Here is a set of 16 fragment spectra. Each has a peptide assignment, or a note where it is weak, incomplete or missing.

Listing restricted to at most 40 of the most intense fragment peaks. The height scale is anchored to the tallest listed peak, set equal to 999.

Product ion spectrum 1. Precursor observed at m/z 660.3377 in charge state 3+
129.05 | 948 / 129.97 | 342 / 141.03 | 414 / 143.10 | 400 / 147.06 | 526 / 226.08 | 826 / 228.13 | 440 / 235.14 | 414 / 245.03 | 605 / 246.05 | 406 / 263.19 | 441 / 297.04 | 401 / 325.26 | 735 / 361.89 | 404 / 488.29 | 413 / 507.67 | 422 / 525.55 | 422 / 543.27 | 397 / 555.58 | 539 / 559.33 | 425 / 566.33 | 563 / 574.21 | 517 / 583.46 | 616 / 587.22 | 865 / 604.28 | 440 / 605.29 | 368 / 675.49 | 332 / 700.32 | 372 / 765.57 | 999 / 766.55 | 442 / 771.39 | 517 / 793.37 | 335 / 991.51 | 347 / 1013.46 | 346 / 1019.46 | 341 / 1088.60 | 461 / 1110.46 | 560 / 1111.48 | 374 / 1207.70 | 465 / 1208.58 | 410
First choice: APQVYVLPPPAEEMT[Phospho]KK at M+1 [90%]
Mods: phosphorylation on T15
Intensity explained: 32%
From protein: Ig gamma-2A chain C region secreted form (P01864)
Measured neutral mass: 1977.991 Da (M+1 peak)
Order not fixed by the main ion series: A1-Q3, V4-Y5, V6-L7, P10-E13, M14-K16
Ion assignments: 129.05 = y1-H2O+ | 141.03 = a2+ | 147.06 = y1+ | 297.04 = b3+ | 507.67 = y8++ | 559.33 = b5+ | 587.22 = y4+ | 604.28 = y10++ or y15+++ | 771.39 = b7+ | 1013.46 = y8+ | 1110.46 = y9+ | 1111.48 = y9+ 13C

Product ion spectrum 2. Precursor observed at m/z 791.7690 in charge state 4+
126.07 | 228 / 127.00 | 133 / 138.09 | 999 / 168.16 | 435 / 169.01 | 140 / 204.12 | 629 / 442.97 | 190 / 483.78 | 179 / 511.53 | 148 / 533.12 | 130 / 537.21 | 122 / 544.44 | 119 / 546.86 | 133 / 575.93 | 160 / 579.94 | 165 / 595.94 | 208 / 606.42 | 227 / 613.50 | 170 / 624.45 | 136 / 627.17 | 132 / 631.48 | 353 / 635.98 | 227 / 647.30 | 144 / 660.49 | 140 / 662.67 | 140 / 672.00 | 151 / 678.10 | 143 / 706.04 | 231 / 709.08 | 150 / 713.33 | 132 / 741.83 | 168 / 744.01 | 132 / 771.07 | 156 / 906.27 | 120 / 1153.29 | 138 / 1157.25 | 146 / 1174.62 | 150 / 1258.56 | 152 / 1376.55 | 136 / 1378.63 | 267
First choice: unidentified
Measured neutral mass: 3163.047 Da

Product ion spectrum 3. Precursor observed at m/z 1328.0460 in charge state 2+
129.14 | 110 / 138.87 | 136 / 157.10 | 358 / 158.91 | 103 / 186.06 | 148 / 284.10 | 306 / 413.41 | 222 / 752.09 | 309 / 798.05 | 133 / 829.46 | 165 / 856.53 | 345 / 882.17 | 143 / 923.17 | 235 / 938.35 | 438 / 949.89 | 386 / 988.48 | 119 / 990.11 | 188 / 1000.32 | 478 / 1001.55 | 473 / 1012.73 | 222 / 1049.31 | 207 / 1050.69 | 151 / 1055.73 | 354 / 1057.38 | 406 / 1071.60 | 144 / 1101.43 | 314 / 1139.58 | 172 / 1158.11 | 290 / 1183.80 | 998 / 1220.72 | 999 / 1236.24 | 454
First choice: no peptide assigned
Measured neutral mass: 2654.077 Da

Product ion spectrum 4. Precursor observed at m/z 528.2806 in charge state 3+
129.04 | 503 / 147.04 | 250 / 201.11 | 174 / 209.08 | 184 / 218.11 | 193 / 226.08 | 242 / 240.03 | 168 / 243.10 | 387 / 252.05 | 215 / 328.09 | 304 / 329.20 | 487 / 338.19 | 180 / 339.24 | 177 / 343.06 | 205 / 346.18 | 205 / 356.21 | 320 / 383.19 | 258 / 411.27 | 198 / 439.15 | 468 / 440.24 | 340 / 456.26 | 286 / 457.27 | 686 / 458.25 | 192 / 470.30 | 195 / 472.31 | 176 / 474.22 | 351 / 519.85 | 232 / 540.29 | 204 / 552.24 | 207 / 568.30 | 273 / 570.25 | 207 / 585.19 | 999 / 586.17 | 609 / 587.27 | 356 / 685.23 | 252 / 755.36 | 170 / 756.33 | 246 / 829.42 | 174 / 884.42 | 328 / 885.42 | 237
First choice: VEQIMKAVEVKT[Phospho]K [99%]
Mods: phosphorylation on T12
Precursor mass error: -0.1 ppm
Intensity explained: 31%
Measured neutral mass: 1581.820 Da
Order not fixed by the main ion series: V1-I4, M5-V10
Ion assignments: 129.04 = y1-H2O+ | 147.04 = y1+ | 201.11 = a2+ | 328.09 = y2+ | 329.20 = a3+ | 356.21 = b6-H2O++ | 383.19 = y6-H2O++ | 456.26 = y3+ | 457.27 = y4-H3PO4+ | 458.25 = y4-H3PO4+ 13C | 470.30 = b4+

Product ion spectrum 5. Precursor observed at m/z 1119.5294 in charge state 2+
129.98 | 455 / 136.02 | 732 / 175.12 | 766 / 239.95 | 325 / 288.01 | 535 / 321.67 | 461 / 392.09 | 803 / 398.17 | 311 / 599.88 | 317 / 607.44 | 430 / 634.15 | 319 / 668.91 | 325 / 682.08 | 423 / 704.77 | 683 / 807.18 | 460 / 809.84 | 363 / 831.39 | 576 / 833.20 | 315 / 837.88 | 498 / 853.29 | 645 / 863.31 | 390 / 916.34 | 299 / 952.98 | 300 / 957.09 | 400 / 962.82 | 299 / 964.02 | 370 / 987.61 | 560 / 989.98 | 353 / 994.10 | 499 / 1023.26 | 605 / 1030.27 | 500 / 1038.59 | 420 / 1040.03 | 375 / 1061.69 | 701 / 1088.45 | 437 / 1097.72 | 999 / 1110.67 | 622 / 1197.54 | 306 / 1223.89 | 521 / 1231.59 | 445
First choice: no reliable match
Measured neutral mass: 2237.044 Da

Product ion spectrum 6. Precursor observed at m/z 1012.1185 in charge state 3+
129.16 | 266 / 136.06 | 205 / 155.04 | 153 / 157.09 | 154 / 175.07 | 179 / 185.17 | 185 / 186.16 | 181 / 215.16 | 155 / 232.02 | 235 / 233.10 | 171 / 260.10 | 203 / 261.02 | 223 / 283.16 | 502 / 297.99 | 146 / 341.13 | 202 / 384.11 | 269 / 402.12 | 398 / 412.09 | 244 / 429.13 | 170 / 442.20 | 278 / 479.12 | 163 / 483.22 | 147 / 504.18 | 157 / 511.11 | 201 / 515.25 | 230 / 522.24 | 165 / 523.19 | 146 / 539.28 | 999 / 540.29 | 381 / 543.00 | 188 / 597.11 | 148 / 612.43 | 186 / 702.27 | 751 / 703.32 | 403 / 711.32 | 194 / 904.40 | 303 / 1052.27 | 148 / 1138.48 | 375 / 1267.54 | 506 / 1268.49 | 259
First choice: unassigned
Measured neutral mass: 3033.334 Da

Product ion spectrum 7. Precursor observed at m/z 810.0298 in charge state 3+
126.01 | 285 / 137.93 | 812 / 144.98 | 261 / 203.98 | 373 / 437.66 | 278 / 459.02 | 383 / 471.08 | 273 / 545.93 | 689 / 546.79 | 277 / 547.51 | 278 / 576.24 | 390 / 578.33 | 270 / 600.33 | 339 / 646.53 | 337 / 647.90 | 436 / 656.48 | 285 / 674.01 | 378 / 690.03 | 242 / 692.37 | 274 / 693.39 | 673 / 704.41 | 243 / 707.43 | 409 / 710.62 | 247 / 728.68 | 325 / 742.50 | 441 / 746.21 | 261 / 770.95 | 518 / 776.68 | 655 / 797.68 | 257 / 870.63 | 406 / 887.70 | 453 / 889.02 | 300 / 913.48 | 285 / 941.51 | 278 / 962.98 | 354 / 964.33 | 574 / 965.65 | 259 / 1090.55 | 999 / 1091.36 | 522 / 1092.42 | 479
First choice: no reliable match
Measured neutral mass: 2427.068 Da

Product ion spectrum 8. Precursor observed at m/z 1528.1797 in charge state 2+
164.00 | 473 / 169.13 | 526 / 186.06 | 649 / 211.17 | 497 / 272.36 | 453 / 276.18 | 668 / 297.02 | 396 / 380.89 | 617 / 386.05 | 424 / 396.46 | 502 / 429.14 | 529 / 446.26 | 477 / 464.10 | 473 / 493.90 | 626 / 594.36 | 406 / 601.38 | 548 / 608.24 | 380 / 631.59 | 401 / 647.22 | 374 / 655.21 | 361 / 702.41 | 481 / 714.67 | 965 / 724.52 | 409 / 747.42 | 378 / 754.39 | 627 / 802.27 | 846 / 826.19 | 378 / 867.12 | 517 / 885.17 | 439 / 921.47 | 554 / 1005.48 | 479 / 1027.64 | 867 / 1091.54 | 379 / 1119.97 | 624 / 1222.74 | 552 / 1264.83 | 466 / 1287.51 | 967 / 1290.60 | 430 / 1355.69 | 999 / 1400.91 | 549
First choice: none found
Measured neutral mass: 3054.345 Da

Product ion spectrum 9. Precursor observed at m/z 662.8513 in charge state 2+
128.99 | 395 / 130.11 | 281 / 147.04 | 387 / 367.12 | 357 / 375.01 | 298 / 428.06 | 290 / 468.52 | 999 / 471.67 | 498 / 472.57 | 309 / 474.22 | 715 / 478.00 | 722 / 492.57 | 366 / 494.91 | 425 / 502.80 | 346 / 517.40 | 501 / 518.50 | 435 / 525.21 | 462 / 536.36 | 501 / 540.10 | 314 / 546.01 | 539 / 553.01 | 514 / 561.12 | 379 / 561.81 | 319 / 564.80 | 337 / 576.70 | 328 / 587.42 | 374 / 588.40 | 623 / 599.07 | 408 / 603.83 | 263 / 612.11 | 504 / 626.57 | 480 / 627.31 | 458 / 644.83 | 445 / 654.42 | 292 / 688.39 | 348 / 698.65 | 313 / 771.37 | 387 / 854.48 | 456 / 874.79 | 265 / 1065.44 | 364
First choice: KLPEATMT[Phospho]ILK [80%] / KLPEAT[Phospho]MTILK [20%]
From protein: Telomerase reverse transcriptase (Tert, O70372)
Measured neutral mass: 1323.688 Da
Ion assignments under the best match: 128.99 = y1-H2O+ | 147.04 = y1+ | 428.06 = b8-H3PO4++ | 587.42 = y5-H3PO4+ | 599.07 = y10++ | 688.39 = y6-H3PO4+ | 771.37 = b7+ | 854.48 = b8-H3PO4+ | 1065.44 = b9+

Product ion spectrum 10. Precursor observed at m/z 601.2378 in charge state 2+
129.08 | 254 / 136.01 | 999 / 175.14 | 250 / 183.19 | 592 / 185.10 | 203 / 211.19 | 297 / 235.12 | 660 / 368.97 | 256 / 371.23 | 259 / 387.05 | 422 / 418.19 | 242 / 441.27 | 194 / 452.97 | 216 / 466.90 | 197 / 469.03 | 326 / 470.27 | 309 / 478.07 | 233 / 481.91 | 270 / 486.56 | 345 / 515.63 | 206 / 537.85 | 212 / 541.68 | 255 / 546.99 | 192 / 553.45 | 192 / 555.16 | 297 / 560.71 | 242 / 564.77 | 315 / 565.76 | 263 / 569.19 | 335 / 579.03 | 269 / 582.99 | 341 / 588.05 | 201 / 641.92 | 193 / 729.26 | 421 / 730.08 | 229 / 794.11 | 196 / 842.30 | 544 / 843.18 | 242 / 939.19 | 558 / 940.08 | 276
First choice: GM[Oxidation]NS[Phospho]GEGLPSR at M+1 [40%] / GM[Oxidation]NSGEGLPS[Phospho]R at M+1 [10%]
Measured neutral mass: 1200.461 Da (M+1 peak)
Ion assignments under the best match: 175.14 = y1+ | 469.03 = b4-NH3+ | 729.26 = b7+ | 730.08 = b7+ 13C | 842.30 = b8+ | 843.18 = b8+ 13C | 939.19 = b9+ | 940.08 = b9+ 13C

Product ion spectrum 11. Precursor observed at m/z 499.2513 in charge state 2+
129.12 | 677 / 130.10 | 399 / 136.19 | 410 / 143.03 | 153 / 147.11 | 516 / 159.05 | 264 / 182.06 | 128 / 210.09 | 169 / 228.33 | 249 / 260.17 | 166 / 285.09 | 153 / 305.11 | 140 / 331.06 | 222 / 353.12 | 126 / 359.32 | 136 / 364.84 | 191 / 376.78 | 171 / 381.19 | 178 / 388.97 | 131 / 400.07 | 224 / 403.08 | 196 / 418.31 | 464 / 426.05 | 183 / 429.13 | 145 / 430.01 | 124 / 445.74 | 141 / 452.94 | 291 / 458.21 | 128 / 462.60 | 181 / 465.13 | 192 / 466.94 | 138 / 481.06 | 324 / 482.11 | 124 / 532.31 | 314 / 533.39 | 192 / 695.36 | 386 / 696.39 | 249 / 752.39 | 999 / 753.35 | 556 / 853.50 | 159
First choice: not identified
Measured neutral mass: 996.488 Da

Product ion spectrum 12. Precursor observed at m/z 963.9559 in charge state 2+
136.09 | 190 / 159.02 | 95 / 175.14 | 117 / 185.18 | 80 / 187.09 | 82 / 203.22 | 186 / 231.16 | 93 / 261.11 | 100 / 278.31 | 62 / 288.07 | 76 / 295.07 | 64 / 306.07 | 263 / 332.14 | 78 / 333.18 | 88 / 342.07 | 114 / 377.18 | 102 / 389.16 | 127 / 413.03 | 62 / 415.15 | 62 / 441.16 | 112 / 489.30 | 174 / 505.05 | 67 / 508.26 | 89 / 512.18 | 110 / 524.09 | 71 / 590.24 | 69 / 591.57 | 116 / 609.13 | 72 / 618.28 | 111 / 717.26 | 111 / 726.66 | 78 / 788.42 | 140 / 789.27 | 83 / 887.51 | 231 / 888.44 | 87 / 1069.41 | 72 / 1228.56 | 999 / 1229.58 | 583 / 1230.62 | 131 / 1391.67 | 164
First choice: unassigned
Measured neutral mass: 1925.897 Da

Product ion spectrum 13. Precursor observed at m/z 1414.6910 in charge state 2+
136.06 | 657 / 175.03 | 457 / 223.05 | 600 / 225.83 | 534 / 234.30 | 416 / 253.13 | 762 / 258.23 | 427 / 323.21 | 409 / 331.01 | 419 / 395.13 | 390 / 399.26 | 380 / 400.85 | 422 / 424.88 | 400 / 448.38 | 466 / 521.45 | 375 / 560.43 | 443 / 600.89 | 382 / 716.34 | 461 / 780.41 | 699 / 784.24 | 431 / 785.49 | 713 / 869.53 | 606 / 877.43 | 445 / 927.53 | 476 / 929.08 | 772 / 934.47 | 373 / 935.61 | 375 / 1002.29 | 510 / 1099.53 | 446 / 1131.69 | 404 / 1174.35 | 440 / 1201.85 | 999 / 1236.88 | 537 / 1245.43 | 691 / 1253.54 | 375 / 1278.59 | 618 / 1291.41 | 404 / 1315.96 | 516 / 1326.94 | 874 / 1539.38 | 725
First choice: none found
Measured neutral mass: 2827.367 Da

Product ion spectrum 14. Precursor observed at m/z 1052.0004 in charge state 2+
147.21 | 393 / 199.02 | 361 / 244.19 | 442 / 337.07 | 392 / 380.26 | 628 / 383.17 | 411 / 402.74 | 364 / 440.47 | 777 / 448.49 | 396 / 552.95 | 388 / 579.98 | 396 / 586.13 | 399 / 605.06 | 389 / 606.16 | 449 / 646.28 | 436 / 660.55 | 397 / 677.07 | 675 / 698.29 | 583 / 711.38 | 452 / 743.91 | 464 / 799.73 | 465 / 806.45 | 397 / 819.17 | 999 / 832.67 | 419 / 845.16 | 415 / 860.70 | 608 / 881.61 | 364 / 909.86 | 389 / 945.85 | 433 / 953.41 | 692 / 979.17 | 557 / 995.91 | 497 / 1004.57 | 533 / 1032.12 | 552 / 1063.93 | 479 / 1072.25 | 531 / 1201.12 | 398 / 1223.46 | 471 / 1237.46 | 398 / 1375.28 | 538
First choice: unassigned
Measured neutral mass: 2101.986 Da

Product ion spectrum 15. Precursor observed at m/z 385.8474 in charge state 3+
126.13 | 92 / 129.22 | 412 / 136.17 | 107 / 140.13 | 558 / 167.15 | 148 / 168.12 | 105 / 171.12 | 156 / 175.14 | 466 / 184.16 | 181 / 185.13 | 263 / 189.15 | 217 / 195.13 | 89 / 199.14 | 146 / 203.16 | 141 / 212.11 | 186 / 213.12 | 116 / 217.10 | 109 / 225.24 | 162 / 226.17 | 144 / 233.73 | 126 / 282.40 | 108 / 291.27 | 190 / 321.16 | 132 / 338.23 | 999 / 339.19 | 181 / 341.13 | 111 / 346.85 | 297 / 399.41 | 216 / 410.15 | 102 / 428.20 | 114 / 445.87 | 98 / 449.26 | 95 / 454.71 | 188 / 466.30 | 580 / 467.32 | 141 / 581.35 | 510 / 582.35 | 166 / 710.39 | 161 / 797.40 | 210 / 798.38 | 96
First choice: no confident match
Measured neutral mass: 1154.520 Da

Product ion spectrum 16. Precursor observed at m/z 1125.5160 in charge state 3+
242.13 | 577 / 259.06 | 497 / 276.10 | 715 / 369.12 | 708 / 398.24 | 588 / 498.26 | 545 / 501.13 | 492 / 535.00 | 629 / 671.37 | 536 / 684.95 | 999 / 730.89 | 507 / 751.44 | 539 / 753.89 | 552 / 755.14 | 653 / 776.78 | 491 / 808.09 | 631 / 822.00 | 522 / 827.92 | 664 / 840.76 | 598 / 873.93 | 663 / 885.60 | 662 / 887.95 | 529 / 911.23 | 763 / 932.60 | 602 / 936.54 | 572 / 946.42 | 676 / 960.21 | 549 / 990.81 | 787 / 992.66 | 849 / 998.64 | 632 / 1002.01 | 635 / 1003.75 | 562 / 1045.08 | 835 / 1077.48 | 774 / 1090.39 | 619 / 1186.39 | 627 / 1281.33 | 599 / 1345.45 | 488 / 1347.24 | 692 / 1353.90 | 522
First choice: unknown
Measured neutral mass: 3373.526 Da

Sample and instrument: Sample organism: Mus musculus. Mass spectrometer: Orbitrap Fusion Lumos. Fragment m/z values are accurate only to about 0.5.